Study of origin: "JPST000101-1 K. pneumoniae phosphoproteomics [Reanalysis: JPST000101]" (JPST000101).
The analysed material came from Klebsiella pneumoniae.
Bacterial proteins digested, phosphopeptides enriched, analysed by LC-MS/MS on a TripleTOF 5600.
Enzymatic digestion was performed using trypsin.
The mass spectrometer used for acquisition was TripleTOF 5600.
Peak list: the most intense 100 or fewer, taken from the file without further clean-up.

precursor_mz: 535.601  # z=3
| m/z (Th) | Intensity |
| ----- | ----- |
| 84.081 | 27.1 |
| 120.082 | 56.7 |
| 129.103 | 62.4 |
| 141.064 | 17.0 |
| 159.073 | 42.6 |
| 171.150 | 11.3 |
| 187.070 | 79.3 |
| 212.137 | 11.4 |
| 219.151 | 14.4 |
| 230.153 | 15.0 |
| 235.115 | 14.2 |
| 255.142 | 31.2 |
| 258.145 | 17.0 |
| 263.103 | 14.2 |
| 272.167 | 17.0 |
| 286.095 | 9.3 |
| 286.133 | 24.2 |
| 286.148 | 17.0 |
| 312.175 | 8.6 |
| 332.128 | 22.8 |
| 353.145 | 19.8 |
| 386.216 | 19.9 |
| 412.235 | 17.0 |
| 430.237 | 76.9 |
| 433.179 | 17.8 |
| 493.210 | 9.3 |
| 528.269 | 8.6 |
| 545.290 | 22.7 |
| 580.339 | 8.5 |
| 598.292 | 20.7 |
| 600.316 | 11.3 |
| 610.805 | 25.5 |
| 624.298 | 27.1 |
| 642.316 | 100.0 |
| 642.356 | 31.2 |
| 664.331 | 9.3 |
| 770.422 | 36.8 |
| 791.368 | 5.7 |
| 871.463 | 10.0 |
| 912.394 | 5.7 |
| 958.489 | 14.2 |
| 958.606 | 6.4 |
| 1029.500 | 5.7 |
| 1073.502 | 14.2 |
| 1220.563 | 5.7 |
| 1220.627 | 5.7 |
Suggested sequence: GEVVFDSTKPDGTPR (near certain, 99%)
Modified residues: none; Molecular formula: C69H109N19O25; Monoisotopic mass: 1603.7842 Da; Intensity explained: 62%; Bond coverage: 10 of 14
Fragment assignments:
272.17 → y2
430.24 → y4
642.32 → y6
770.42 → y7
871.46 → y8
958.49 → y9
1073.50 → y10
1220.56 → y11
610.81 → y11^2+
187.07 → b2
286.13 → b3
255.14 → y2-NH3
412.24 → y4-H2O
624.30 → y6-H2O
528.27 → y10-H2O^2+
159.07 → a2
258.15 → a3
263.10 → internal FD
84.08 → immonium K-NH3
120.08 → immonium F